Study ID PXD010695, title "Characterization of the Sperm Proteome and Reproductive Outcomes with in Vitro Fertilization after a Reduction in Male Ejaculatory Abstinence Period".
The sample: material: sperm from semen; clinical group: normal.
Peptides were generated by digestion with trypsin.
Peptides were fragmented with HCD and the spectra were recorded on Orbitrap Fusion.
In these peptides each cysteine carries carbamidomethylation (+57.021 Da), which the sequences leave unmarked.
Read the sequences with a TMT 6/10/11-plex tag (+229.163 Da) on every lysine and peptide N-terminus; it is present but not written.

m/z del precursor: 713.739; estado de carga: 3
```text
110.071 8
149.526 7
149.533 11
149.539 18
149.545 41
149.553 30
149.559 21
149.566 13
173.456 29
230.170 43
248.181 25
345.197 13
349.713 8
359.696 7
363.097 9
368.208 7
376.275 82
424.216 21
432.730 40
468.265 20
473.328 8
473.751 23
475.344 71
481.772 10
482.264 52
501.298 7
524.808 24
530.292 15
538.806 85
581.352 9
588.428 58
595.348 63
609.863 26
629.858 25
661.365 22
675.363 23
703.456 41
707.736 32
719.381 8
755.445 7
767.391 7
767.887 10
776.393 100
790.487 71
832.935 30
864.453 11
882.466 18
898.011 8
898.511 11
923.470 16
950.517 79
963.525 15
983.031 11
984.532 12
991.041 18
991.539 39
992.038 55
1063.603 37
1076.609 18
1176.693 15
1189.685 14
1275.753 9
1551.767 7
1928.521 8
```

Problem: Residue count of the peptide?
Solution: 14 residues long.

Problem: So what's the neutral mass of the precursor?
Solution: Applying (m/z − 1.00728) × 3 yields 2138.195 Da.

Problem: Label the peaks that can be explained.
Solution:
m/z 376.275: y1 +K
m/z 475.344: y2 +V
m/z 588.428: y3 +L
m/z 703.456: y4 +D
m/z 790.487: y5 +S
m/z 950.517: y6 +C
m/z 1063.603: y7 +L
m/z 1176.693: y8 +L
m/z 1275.753: y9 +V
m/z 898.011: y13++
m/z 345.197: b1 +D
m/z 501.298: b2 +R
m/z 368.208: b4++ +PH
m/z 864.453: b5 +E
m/z 432.730: b5++
m/z 963.525: b6 +V
m/z 482.264: b6++
m/z 1076.609: b7 +L
m/z 538.806: b7++
m/z 1189.685: b8 +L
m/z 595.348: b8++
m/z 675.363: b9++ +C
m/z 1551.767: b11 +SD
m/z 776.393: b11++
m/z 832.935: b12++ +L
m/z 882.466: b13++ +V
m/z 359.696: b4-NH3++
m/z 424.216: b5-NH3++
m/z 473.751: b6-NH3++
m/z 530.292: b7-NH3++
m/z 767.391: b11-H2O++
m/z 767.887: b11-NH3++
m/z 707.736: precursor-H2O+++
m/z 363.097: int(CSD)
m/z 110.071: immonium H
m/z 230.170: intact tag
m/z 898.511: y13++ isotope

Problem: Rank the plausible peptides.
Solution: DRPHEVLLCSDLVK, 99%

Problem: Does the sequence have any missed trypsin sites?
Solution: None were missed.

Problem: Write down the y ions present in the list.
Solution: y1, y2, y3, y4, y5, y6, y7, y8, y9 and y13.